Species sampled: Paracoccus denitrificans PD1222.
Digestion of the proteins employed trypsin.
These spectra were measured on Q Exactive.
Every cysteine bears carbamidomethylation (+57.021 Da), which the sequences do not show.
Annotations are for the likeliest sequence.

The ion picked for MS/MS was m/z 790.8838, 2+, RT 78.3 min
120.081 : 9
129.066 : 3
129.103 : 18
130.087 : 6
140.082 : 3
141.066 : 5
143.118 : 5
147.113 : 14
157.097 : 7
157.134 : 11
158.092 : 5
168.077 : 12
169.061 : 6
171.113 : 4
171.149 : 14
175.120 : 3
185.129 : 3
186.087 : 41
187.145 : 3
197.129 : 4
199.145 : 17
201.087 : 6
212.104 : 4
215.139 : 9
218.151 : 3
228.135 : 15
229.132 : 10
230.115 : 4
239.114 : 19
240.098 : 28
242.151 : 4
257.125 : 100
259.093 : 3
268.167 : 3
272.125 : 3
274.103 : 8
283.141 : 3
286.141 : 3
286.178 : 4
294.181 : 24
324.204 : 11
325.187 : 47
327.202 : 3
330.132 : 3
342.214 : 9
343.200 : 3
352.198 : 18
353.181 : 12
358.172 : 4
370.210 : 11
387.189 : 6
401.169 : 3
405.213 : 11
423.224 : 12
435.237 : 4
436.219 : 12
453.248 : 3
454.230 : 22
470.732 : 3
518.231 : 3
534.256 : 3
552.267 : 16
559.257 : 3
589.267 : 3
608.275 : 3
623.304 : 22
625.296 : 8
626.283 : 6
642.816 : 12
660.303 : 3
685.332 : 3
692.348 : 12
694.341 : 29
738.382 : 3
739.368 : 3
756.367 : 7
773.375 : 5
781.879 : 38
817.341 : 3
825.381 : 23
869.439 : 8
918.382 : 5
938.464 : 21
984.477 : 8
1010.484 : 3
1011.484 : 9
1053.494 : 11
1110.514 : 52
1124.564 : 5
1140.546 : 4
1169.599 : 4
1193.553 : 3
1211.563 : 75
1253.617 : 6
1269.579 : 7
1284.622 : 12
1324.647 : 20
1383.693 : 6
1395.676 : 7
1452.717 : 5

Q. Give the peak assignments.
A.
m/z 147.113: y(1) +K
m/z 294.181: y(2) +F
m/z 423.224: y(3) +E
m/z 552.267: y(4) +E
m/z 623.304: y(5) +A
m/z 694.341: y(6) +A
m/z 825.381: y(7) +M
m/z 938.464: y(8) +L
m/z 1053.494: y(9) +D
m/z 1110.514: y(10) +G
m/z 1211.563: y(11) +T
m/z 1324.647: y(12) +I
m/z 1395.676: y(13) +A
m/z 1452.717: y(14) +G
m/z 186.087: b(2) +QG
m/z 257.125: b(3) +A
m/z 370.210: b(4) +I
m/z 129.103: y(1)-H2O
m/z 130.087: y(1)-NH3
m/z 405.213: y(3)-H2O
m/z 534.256: y(4)-H2O
m/z 1193.553: y(11)-H2O
m/z 168.077: b(2)-H2O
m/z 169.061: b(2)-NH3
m/z 239.114: b(3)-H2O
m/z 240.098: b(3)-NH3
m/z 352.198: b(4)-H2O
m/z 353.181: b(4)-NH3
m/z 453.248: b(5)-H2O
m/z 454.230: b(5)-NH3
m/z 625.296: b(7)-H2O
m/z 626.283: b(7)-NH3
m/z 738.382: b(8)-H2O
m/z 739.368: b(8)-NH3
m/z 1140.546: b(12)-H2O
m/z 1269.579: b(13)-H2O
m/z 158.092: a(2)
m/z 229.132: a(3)
m/z 342.214: a(4)
m/z 781.879: parent-H2O++
m/z 129.066: int. GA
m/z 157.134: int. AI-CO
m/z 185.129: int. AI
m/z 187.145: int. IT-CO
m/z 197.129: int. IT-H2O
m/z 201.087: int. AE
m/z 215.139: int. IT
m/z 242.151: int. GAI
m/z 259.093: int. EE
m/z 268.167: int. AIT-H2O
m/z 272.125: int. AAE
m/z 274.103: int. TGD
m/z 286.141: int. GDL
m/z 286.178: int. AIT
m/z 330.132: int. AEE
m/z 343.200: int. GAIT
m/z 387.189: int. ITGD
m/z 401.169: int. AAEE
m/z 120.081: Imm-F

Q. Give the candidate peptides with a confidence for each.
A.
1) QGAITGDLMAAEEFK (confident, 99%)

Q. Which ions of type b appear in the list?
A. b2, b3 and b4.

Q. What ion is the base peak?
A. Peak at m/z 257.125, assigned b(3): the first 3 residues (QGA), charge 1+.

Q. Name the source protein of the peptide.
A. ATP synthase subunit b (atpF, A1B617), residues 95 to 109.